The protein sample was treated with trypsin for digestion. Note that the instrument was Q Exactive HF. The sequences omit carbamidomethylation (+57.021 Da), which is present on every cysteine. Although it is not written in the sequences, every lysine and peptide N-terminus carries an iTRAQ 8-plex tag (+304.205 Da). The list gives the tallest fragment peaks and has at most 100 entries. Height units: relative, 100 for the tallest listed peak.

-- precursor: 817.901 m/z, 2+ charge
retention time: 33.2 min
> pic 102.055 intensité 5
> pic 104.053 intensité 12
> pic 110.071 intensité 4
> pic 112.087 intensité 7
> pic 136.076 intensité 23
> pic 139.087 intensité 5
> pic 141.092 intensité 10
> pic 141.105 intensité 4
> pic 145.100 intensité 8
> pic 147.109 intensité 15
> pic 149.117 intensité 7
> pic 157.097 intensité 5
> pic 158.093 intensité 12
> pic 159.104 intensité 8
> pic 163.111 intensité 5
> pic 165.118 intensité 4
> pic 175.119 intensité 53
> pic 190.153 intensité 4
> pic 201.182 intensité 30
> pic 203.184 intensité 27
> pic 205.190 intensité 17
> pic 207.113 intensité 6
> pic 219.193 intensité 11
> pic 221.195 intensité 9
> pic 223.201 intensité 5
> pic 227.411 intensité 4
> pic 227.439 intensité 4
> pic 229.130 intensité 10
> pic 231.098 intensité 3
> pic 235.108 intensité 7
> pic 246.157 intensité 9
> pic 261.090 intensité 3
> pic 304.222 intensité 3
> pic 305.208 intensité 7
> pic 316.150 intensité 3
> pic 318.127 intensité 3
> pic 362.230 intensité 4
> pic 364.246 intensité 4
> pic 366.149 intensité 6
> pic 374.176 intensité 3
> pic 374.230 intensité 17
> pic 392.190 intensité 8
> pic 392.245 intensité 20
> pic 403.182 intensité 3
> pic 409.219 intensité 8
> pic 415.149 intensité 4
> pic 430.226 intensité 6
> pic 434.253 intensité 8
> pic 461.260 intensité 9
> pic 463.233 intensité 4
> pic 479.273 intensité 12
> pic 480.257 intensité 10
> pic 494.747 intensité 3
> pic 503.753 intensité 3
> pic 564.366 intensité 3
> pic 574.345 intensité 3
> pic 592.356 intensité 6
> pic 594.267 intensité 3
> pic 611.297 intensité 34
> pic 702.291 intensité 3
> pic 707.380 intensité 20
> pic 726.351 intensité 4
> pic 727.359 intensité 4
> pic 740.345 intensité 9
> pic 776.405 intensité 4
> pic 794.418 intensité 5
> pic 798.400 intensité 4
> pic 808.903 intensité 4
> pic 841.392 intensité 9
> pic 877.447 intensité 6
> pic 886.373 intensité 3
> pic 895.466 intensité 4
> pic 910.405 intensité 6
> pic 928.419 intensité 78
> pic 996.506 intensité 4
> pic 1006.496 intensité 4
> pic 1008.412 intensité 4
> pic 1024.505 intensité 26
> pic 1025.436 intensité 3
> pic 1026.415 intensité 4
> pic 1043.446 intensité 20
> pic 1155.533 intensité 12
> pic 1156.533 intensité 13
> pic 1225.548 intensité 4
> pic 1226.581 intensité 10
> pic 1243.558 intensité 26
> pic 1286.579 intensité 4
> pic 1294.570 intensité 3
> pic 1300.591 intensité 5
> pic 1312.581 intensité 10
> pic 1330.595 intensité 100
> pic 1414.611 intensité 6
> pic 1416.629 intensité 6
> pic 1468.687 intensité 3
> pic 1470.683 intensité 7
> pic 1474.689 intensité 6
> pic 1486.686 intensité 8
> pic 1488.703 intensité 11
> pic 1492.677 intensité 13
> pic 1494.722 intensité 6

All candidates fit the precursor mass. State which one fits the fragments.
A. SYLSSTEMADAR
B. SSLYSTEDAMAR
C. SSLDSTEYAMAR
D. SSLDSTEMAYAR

Answer D: SSLDSTEMAYAR.

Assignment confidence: 99%
Ion assignments: 928.419 (y8); 175.119 (y1); 611.297 (y5); 1243.558 (y11); 1024.505 (b7); 136.076 (Y immonium); 707.380 (b4); 1043.446 (y9); 392.245 (b1); 1156.533 (y10); 104.053 (M immonium); 479.273 (b2); 158.093 (y1-NH3); 1155.533 (b8); 480.257 (y4); 229.130 (y2-NH3); 1226.581 (b9); 740.345 (y6); 461.260 (b2-H2O); 246.157 (y2); 841.392 (y7); 392.190 (y3-NH3); 409.219 (y3); 235.108 (internal-AY); 112.087 (R-NH3 immonium); 877.447 (b6-H2O); 207.113 (internal-AY-CO); 592.356 (b3); 910.405 (y8-H2O); 366.149 (internal-MAY); 794.418 (b5); 102.055 (E immonium); 776.405 (b5-H2O); 463.233 (y4-NH3); 808.903 (parent-H2O^2+); 895.466 (b6); 364.246 (a1); 1006.496 (b7-H2O); 1225.548 (y11-H2O); 1026.415 (y9-NH3); 261.090 (internal-EM); 318.127 (internal-STE); 594.267 (y5-NH3); 231.098 (internal-TE); 403.182 (internal-SLDS); 564.366 (a3); 1025.436 (y9-H2O); 574.345 (b3-H2O); 316.150 (internal-SLD)